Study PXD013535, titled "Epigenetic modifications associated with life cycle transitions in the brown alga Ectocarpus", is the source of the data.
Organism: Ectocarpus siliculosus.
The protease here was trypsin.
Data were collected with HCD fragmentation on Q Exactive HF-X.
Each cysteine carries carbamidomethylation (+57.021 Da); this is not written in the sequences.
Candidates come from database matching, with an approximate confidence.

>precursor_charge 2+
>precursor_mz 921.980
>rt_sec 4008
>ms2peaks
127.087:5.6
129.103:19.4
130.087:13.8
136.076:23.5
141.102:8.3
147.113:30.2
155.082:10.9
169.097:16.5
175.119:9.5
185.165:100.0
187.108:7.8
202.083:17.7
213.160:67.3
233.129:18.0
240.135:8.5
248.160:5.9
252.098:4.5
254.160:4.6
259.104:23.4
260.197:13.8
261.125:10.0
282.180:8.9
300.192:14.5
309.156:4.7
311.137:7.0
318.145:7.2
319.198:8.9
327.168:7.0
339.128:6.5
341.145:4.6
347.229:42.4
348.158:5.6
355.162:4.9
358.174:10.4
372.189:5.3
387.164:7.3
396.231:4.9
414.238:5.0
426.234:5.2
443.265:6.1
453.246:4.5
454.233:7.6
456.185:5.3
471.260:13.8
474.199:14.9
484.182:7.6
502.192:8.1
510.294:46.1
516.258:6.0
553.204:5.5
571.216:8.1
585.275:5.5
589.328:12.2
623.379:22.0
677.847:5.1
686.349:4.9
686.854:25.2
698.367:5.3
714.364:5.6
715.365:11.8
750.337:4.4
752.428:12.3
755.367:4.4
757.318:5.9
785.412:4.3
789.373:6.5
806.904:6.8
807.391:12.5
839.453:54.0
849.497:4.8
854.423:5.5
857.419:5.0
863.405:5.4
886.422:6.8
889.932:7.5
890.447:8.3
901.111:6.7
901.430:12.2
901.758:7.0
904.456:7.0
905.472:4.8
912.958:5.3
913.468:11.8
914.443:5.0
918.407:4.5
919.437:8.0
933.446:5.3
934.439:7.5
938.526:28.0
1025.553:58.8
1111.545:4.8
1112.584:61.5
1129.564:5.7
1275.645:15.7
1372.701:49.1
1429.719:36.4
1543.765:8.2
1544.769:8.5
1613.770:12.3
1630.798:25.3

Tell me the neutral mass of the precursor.
A neutral mass of 1841.945 Da follows from (m/z − 1.00728) × 2.

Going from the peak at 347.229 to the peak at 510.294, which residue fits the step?
The step is 163.065; tyrosine (Y) has residue mass 163.063 and matches it.

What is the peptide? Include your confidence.
IVSNGPYSSVSEIYSIK
Probability correct: 99%

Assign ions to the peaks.
internal-GP-CO at 127.087, y1-H2O at 129.103, y1-NH3 at 130.087, imm(Y) at 136.076, y1 at 147.113, internal-GP at 155.082, internal-VS-H2O at 169.097, a2 at 185.165, internal-VS at 187.108, internal-SN at 202.083, b2 at 213.160, internal-PY-CO at 233.129, internal-SNG at 259.104, y2 at 260.197, internal-PY at 261.125, b3-H2O at 282.180, b3 at 300.192, internal-GPY at 318.145, y3 at 347.229, internal-PYS at 348.158, internal-VSNG at 358.174, b4 at 414.238, a5 at 443.265, b5-H2O at 453.246, b5-NH3 at 454.233, b5 at 471.260, y4 at 510.294, y5 at 623.379, y12-H2O++ at 677.847, y12++ at 686.854, y13++ at 715.365, y15-H2O++ at 806.904, y15-NH3++ at 807.391, y7 at 839.453, parent-NH3++ at 913.468, y8 at 938.526, y9 at 1025.553, y10 at 1112.584, y11 at 1275.645, y12 at 1372.701, y13 at 1429.719, y14 at 1543.765, y14 isotope at 1544.769, y15-NH3 at 1613.770, y15 at 1630.798

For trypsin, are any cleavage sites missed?
Missed sites: 0.

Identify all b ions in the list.
b2, b3, b4 and b5.